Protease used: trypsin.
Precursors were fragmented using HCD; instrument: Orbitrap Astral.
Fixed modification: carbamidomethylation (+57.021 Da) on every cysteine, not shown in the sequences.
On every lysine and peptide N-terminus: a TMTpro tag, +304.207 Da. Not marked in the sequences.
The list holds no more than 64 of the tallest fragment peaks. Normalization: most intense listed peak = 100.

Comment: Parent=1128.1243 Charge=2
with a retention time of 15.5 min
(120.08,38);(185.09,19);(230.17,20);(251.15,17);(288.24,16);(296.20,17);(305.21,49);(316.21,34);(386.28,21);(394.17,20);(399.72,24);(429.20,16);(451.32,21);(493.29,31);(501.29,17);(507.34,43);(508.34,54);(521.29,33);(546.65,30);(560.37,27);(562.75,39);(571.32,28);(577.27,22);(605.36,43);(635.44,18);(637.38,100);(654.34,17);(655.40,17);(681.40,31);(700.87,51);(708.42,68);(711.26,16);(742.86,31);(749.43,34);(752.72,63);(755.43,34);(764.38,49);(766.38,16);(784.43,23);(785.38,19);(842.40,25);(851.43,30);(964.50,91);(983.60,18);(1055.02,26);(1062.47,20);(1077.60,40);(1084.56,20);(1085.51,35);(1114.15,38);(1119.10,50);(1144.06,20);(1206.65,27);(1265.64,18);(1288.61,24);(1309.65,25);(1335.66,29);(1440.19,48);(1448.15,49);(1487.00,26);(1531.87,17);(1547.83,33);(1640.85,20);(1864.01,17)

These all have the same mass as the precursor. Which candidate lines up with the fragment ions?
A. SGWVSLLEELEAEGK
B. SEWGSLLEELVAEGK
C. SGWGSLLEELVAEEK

Choice B, SEWGSLLEELVAEGK.

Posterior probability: 0.99
What each peak is: 305.21 [cleaved tag], 451.32 [y1+], 493.29 [a2+], 508.34 [y2+], 521.29 [b2+], 637.38 [y3+], 708.42 [y4+], 764.38 [b4+], 851.43 [b5+], 964.50 [b6+], 1077.60 [b7+], 1119.10 [precursor-H2O++], 1206.65 [b8+], 1335.66 [b9+], 1531.87 [y12-NH3+], 1547.83 [b11+], 1864.01 [y14+]